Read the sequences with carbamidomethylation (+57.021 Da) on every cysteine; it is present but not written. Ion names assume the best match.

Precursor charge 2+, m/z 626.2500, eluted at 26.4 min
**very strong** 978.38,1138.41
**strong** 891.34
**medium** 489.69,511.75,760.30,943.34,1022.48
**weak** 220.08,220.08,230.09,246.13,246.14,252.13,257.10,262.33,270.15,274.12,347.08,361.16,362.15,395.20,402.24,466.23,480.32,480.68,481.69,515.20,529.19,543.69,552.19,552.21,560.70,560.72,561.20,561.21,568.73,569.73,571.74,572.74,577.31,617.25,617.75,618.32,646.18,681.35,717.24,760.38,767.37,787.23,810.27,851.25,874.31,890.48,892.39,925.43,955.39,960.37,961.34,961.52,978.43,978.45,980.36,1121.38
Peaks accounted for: y5 at 760.30 | y6 +M at 891.34 | y7 +S at 978.38 | y7^2 at 489.69 | y8 +C at 1138.41 | b2 +IC at 274.12 | y6-NH3 at 874.31 | y7-H2O at 960.37 | y7-H2O^2 at 480.68 | y8-NH3 at 1121.38 | y8-H2O^2 at 560.70 | y8-NH3^2 at 561.20 | a2 at 246.13 | p-H2O^2 at 617.25
Leading candidate: ICSMY(+79.97)DNLR
Estimated confidence: near certain
Elemental formula: C48H79N14O19PS2; Calculated mass: 1250.4825 Da; Precursor mass error: +2.4 ppm; Bond coverage: 4 of 8; Observed mass: 1250.485 Da; Order not fixed by the main ion series: Y5-R9

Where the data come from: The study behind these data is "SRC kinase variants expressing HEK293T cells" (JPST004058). The sample derives from Homo sapiens. The protease used was trypsin.